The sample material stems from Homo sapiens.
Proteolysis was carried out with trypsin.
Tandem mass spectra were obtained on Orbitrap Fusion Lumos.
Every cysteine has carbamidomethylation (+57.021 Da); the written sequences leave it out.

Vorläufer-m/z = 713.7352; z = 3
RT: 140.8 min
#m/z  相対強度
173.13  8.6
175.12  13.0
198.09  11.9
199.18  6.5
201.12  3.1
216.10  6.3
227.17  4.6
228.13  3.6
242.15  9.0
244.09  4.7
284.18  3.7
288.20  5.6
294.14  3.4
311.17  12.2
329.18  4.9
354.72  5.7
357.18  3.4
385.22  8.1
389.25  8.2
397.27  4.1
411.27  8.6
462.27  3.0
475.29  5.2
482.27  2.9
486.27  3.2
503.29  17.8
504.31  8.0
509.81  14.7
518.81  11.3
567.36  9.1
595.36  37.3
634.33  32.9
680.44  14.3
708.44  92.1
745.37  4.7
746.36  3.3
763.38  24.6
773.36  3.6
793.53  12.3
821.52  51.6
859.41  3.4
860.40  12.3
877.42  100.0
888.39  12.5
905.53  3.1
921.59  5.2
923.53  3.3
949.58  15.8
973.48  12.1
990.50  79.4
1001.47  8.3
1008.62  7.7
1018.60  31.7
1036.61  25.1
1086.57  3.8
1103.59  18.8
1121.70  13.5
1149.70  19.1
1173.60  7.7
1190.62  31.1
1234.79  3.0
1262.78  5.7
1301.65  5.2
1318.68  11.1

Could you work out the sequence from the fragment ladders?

Converting the precursor at m/z 713.7352 (3+) to neutral mass gives 2138.184 Da.

The y ladder begins at 19.018 (water plus a proton) and is read from the C-terminus:
y1 175.12: +156.10 = R
y2 288.20: +113.08 = L/I
y3 389.25: +101.05 = T
y4 503.29: +114.04 = N
y5 634.33: +131.04 = M
y6 763.38: +129.05 = E
y7 877.42: +114.04 = N
y8 990.50: +113.08 = L/I
y9 1103.59: +113.09 = L/I
y10 1190.62: +87.03 = S
y11 1318.68: +128.06 = Q
From the final y ion to the full peptide (MH+): 820.51 = a gap (residues unknown)

b ladder, read from the N-terminal end, beginning with a proton (1.007):
b? 385.22: +384.21 = a gap (residues unknown)
b? 482.27: +97.05 = P
b? 595.36: +113.09 = L/I
b? 708.44: +113.08 = L/I
b? 821.52: +113.08 = L/I
b? 949.58: +128.06 = Q
b? 1036.61: +87.03 = S
b? 1149.70: +113.09 = L/I
b? 1262.78: +113.08 = L/I

Result: [gap 384.21]PLLLQSLLNEMNTLR, incomplete where a mass is shown. L is written for L/I.

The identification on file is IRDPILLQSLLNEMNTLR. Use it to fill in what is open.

IRD weighs 384.212, for the gap of 384.21.
The whole peptide comes to 2138.188 Da, against 2138.184 measured.

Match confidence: 99%
Annotated peaks: 877.42 y7, 708.44 b6, 990.50 y8, 821.52 b7, 595.36 b5, 634.33 y5, 1018.60 b9-H2O, 1190.62 y10, 1036.61 b9, 763.38 y6, 1149.70 b10, 1103.59 y9, 503.29 y4, 949.58 b8, 509.81 b9-H2O++, 680.44 a6, 1121.70 a10, 175.12 y1, 793.53 a7, 860.40 y7-NH3, 311.17 internal LQS-H2O, 973.48 y8-NH3, 198.09 internal QS-H2O, 518.81 b9++, 1318.68 y11, 567.36 a5, 242.15 internal LQ, 173.13 internal SL-CO, 411.27 b7++, 389.25 y3, 385.22 b3, 1173.60 y10-NH3, 1008.62 a9, 199.18 internal IL-CO, 216.10 internal QS, 1262.78 b11, 354.72 b6++, 288.20 y2, 1301.65 y11-NH3, 921.59 a8, 475.29 b8++, 329.18 internal LQS, 244.09 internal NE, 745.37 y6-H2O, 227.17 internal IL, 1086.57 y9-NH3, 228.13 internal LN, 859.41 y7-H2O, 357.18 internal LNE, 746.36 y6-NH3, 486.27 y4-NH3, 201.12 internal SL, 1234.79 a11, 482.27 b4